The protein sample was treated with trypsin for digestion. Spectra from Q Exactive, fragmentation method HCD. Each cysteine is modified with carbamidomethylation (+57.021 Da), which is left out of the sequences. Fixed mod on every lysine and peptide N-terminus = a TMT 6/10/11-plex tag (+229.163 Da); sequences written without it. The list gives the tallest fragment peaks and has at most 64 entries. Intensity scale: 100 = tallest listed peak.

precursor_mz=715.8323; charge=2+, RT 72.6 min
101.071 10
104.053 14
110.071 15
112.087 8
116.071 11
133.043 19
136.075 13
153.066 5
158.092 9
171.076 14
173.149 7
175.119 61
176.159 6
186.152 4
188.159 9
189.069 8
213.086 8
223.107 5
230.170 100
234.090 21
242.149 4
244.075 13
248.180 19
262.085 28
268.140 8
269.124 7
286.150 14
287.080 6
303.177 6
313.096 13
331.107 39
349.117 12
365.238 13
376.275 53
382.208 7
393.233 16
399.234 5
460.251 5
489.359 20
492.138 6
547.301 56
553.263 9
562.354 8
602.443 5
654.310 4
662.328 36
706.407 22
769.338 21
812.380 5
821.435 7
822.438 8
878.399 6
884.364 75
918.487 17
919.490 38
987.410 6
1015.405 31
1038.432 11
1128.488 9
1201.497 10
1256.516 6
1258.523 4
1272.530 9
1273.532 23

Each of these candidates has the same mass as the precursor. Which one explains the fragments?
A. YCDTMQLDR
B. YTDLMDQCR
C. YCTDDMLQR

C; YCTDDMLQR. b and y ions matched in the spectrum: 7 for A, 3 for B and 13 for C.

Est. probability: 0.99
Annotation:
- y1, 175.119
- y2, 303.177
- y4, 547.301
- y5, 662.328
- y7, 878.399
- y8, 1038.432
- b1, 393.233
- b2, 553.263
- b3, 654.310
- b4, 769.338
- b5, 884.364
- b6, 1015.405
- b7, 1128.488
- y1-NH3, 158.092
- y2-NH3, 286.150
- y3-NH3, 399.234
- a1, 365.238
- a6, 987.410
- CTDD internal, 492.138
- Q immonium, 101.071
- M immonium, 104.053
- R-NH3 immonium, 112.087
- C(cam) immonium, 133.043
- Y immonium, 136.075
- tag ion, 230.170